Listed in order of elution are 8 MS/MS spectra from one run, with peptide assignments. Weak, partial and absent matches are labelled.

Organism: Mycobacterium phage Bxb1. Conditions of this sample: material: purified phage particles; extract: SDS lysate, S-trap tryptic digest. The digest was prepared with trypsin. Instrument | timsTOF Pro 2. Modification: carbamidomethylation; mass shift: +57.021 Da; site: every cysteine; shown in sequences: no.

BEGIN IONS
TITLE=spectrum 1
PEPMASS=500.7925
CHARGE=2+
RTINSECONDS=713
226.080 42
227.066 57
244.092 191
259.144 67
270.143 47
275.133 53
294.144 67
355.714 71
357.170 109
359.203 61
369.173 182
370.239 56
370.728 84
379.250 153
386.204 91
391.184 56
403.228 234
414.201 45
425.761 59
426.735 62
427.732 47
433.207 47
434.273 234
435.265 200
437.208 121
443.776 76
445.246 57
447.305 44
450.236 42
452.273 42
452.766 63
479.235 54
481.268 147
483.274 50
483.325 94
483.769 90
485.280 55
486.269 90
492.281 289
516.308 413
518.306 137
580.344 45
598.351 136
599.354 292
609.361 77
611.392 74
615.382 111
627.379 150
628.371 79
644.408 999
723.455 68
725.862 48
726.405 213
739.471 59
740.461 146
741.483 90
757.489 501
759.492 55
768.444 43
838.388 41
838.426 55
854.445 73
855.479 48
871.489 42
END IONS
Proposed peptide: DQLKIQQK (confidence 99%)
Fragment annotation:
| m/z | ion |
|---|---|
| 226.080 | b2-H2O |
| 227.066 | b2-NH3 |
| 244.092 | b2 |
| 357.170 | b3 |
| 370.728 | y6-NH3(2+) |
| 379.250 | y6(2+) |
| 386.204 | y3-NH3 |
| 403.228 | y3 |
| 427.732 | b7(2+) |
| 483.325 | int(QLKI) |
| 485.280 | b4 |
| 492.281 | precursor-NH3(2+) |
| 516.308 | y4 |
| 580.344 | b5-H2O |
| 598.351 | b5 |
| 627.379 | y5-NH3 |
| 644.408 | y5 |
| 726.405 | b6 |
| 740.461 | y6-NH3 |
| 757.489 | y6 |

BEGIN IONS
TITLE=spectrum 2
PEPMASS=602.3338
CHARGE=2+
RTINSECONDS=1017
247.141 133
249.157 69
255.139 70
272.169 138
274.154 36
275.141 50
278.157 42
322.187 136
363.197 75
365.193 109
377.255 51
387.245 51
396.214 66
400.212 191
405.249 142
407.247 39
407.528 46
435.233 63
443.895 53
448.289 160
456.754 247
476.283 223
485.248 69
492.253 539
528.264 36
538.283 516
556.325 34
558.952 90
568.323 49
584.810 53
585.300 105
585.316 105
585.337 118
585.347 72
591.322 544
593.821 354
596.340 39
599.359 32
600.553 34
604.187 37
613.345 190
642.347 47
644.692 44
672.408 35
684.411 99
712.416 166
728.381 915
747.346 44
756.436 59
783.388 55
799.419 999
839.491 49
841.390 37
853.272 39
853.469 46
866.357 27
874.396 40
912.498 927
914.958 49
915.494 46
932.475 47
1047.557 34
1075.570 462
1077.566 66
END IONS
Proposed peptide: KYLAHVGYPR (confidence 99%)
Fragment annotation:
| m/z | ion |
|---|---|
| 272.169 | y2 |
| 274.154 | b2-H2O |
| 275.141 | b2-NH3 |
| 322.187 | int(LAH) |
| 365.193 | int(AHVG) |
| 377.255 | a3 |
| 387.245 | b3-H2O |
| 400.212 | y7(2+) |
| 405.249 | b3 |
| 435.233 | y3 |
| 448.289 | a4 |
| 456.754 | y8(2+) |
| 476.283 | b4 |
| 485.248 | int(YLAH) |
| 492.253 | y4 |
| 538.283 | y9(2+) |
| 585.347 | a5 |
| 591.322 | y5 |
| 593.821 | precursor-NH3(2+) |
| 613.345 | b5 |
| 684.411 | a6 |
| 712.416 | b6 |
| 728.381 | y6 |
| 799.419 | y7 |
| 912.498 | y8 |
| 1075.570 | y9 |

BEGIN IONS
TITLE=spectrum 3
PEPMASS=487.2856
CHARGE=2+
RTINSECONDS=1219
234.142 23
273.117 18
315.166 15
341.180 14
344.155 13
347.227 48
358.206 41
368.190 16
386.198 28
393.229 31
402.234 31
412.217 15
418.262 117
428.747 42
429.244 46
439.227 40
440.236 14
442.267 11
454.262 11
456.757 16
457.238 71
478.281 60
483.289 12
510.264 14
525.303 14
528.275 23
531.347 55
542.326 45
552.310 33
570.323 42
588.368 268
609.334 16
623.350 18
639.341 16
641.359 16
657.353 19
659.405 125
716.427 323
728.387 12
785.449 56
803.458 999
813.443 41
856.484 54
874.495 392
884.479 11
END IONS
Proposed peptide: VASGAGIALSK (confidence 99%)
Fragment annotation:
| m/z | ion |
|---|---|
| 234.142 | y2 |
| 273.117 | int(SGAG) |
| 315.166 | b4 |
| 347.227 | y3 |
| 358.206 | a5 |
| 368.190 | b5-H2O |
| 386.198 | b5 |
| 393.229 | y9-H2O(2+) |
| 402.234 | y9(2+) |
| 418.262 | y4 |
| 428.747 | y10-H2O(2+) |
| 478.281 | precursor-H2O(2+) |
| 531.347 | y5 |
| 588.368 | y6 |
| 609.334 | b8-H2O |
| 659.405 | y7 |
| 716.427 | y8 |
| 785.449 | y9-H2O |
| 803.458 | y9 |
| 856.484 | y10-H2O |
| 874.495 | y10 |

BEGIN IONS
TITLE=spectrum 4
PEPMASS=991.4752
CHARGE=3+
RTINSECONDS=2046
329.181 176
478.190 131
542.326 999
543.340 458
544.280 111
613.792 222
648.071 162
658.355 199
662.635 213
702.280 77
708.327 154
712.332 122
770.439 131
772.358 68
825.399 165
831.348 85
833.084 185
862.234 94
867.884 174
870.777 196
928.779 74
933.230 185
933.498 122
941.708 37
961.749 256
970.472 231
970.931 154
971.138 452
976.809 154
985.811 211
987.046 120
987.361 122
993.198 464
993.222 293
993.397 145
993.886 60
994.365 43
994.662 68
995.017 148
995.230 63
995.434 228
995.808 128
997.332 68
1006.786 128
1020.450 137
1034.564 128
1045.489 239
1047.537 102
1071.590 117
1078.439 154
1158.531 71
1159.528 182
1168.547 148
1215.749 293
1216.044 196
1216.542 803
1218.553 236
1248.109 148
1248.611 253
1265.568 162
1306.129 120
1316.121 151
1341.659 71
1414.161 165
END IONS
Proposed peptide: GFSADHSQIAQTKDTM[+15.9949]FTGYLDPVQAK (confidence 90%)
Fragment annotation:
| m/z | ion |
|---|---|
| 329.181 | y6(2+) |
| 478.190 | b5 |
| 542.326 | y5 |
| 702.280 | b7 |
| 770.439 | y7 |
| 867.884 | b16(2+) |
| 933.498 | y8 |
| 1020.450 | b19(2+) |
| 1158.531 | b21(2+) |
| 1216.044 | b22(2+) |
| 1248.109 | y22(2+) |
| 1248.611 | y22(2+) M+1 |

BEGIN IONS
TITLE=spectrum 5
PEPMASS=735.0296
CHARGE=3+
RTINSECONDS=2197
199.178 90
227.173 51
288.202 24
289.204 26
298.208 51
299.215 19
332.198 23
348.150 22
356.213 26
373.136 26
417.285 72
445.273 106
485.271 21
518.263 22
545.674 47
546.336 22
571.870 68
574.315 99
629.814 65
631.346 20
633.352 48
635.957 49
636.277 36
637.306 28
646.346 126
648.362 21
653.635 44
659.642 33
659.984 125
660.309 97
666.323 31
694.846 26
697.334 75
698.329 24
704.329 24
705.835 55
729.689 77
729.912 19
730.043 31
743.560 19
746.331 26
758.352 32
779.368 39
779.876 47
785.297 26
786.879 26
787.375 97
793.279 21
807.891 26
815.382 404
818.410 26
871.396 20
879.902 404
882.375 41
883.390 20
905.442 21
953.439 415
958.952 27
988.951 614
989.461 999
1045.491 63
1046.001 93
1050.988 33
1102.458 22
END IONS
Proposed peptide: ILAFEGGEGAHAEQFSAAELR (confidence 99%)
Fragment annotation:
| m/z | ion |
|---|---|
| 199.178 | a2 |
| 227.173 | b2 |
| 288.202 | y2 |
| 298.208 | b3 |
| 332.198 | int(LAF) |
| 373.136 | int(EGGE) |
| 417.285 | a4 |
| 445.273 | b4 |
| 574.315 | b5 |
| 629.814 | y11(2+) |
| 631.346 | b6 |
| 635.957 | y18(3+) |
| 646.346 | y6 |
| 659.642 | y19(3+) |
| 697.334 | b14-NH3(2+) |
| 705.835 | b14(2+) |
| 758.352 | y14(2+) |
| 779.368 | b15(2+) |
| 779.876 | b15(2+) M+1 |
| 786.879 | y15(2+) |
| 815.382 | y16(2+) |
| 871.396 | y17-NH3(2+) |
| 879.902 | y17(2+) |
| 953.439 | y18(2+) |
| 988.951 | y19(2+) |
| 989.461 | y19(2+) M+1 |
| 1045.491 | y20(2+) |
| 1046.001 | y20(2+) M+1 |

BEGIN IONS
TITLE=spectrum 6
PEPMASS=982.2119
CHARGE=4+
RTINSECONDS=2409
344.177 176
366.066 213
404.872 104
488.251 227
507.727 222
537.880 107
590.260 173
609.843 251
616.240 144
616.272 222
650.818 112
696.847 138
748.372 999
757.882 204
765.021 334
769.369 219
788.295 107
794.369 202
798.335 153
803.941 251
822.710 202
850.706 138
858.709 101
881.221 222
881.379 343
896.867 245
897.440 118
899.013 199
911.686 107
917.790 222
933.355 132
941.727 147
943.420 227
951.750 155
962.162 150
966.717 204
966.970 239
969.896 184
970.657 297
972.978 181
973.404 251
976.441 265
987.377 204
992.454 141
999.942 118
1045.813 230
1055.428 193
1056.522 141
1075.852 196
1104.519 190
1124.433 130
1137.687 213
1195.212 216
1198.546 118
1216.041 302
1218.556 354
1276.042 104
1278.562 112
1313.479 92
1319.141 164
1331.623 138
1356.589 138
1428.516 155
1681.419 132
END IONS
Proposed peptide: GFSADHSQIAQTKDTM[+15.9949]FTGYLDPVQAKDYFAEAEK (confidence 60%)
Fragment annotation:
| m/z | ion |
|---|---|
| 507.727 | b10(2+) |
| 748.372 | y13(2+) |
| 794.369 | b15(2+) |
| 943.420 | b9 |
| 1104.519 | y29(3+) |
| 1216.041 | b22(2+) |

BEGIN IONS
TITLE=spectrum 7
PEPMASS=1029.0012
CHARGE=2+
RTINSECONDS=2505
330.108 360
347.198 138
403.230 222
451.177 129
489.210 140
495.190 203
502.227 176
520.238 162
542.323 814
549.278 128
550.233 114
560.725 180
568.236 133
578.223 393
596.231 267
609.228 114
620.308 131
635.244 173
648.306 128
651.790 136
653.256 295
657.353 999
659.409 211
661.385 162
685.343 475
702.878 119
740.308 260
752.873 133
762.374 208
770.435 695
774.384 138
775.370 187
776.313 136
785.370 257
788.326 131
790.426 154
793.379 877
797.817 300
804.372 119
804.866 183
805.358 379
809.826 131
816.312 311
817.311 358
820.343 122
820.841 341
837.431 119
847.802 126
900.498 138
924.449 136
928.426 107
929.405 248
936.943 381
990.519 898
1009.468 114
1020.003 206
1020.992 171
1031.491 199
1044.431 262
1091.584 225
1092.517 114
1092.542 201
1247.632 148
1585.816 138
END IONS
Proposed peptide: ALYEGEFLSEEMNQLRK (confidence 60%)
Fragment annotation:
| m/z | ion |
|---|---|
| 762.374 | y12(2+) |
| 928.426 | y15-NH3(2+) |
| 936.943 | y15(2+) |
| 1020.003 | precursor-H2O(2+) |
| 1247.632 | y10 |

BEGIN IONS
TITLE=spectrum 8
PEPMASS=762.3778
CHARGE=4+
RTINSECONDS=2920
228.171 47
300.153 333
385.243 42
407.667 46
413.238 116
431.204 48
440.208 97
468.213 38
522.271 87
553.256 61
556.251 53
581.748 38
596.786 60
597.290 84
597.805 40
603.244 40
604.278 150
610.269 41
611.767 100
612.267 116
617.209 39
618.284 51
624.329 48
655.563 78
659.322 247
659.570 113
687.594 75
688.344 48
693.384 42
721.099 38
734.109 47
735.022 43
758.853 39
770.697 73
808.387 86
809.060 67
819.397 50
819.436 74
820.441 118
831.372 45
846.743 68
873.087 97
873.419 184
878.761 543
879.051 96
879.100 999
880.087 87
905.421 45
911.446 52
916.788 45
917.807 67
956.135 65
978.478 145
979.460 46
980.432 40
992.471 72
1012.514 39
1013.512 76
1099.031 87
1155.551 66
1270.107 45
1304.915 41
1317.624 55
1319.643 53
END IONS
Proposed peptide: IADLPNIDGNYVKVEGLNEWFHSPYR (confidence 90%)
Fragment annotation:
| m/z | ion |
|---|---|
| 300.153 | b3 |
| 385.243 | a4 |
| 413.238 | b4 |
| 522.271 | y4 |
| 618.284 | y9(2+) |
| 624.329 | b6 |
| 659.322 | y5 |
| 687.594 | y23(4+) |
| 734.109 | y25(4+) |
| 758.853 | y12-H2O(2+) |
| 770.697 | y19(3+) |
| 808.387 | y20(3+) |
| 878.761 | y22(3+) |
| 879.100 | y22(3+) M+1 |
| 978.478 | y25(3+) |
| 992.471 | y7 |
| 1012.514 | y16(2+) |
| 1155.551 | y19(2+) |
| 1317.624 | y22(2+) |